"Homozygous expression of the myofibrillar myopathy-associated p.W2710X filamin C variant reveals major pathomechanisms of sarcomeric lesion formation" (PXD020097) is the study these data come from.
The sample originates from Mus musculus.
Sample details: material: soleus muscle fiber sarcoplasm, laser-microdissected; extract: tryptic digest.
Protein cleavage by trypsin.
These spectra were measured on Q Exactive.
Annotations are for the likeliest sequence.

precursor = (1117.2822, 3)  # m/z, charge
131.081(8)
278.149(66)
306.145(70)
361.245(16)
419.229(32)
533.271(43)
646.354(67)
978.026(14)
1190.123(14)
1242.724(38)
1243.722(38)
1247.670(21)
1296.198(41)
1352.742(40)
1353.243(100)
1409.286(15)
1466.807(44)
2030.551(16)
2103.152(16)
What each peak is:
131.08,a1+
278.15,a2+
306.15,b2+
361.25,y3+
419.23,b3+
533.27,b4+
646.35,b5+
1190.12,y23++
1242.72,b10+
1243.72,b10+ isotope
1296.20,y25++
1352.74,y26++
1353.24,y26++ isotope
1409.29,y27++
Candidates, best first: {"[Carbamidomethyl]-TFINIIVLDRPGPPTGPVAISDITEESVTLK": 0.35}
Neutral mass: 3348.825 Da